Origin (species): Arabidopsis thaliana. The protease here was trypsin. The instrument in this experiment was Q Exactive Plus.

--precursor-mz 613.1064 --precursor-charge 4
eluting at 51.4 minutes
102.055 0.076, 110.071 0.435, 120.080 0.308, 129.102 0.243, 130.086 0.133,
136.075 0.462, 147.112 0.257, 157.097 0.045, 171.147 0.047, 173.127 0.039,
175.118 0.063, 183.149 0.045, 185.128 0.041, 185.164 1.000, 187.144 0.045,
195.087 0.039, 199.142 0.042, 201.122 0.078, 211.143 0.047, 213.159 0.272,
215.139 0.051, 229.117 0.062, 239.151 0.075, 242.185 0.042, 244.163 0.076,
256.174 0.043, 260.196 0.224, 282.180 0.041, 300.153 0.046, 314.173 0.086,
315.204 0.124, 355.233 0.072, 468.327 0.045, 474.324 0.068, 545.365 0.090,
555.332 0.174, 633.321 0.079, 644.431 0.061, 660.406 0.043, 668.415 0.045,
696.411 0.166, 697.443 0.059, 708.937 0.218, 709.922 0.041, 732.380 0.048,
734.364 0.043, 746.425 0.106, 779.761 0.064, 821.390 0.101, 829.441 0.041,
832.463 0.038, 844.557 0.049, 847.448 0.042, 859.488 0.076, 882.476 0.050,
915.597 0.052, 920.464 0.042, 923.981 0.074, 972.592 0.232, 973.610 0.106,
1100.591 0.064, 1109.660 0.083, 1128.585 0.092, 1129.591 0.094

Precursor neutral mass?
Using (m/z − 1.00728) × 4, the mass is 2448.396 Da.

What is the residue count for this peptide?
A total of 23 residues.

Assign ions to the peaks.
mz,ion
185.164,a2
136.075,Y immonium
110.071,H immonium
213.159,b2
147.112,y1
129.102,y1-H2O
972.592,y10
260.196,y2
708.937,y14(2+)
555.332,y11(2+)
696.411,b6
130.086,y1-NH3
746.425,y21(3+)
545.365,y5
1109.660,y11
201.122,internal SI
859.488,b7
474.324,y4
644.431,y6
915.597,y9
215.139,internal TI
844.557,y8
171.147,internal VV-CO
211.143,internal PI
183.149,internal PI-CO
468.327,b4
187.144,y3(2+)
660.406,y13(2+)
256.174,internal VR
199.142,internal VV
242.185,y2-H2O
195.087,internal HG
173.127,internal SI-CO

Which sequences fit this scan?
LVVRPMYSSPPIHGASIVATILK (0.99)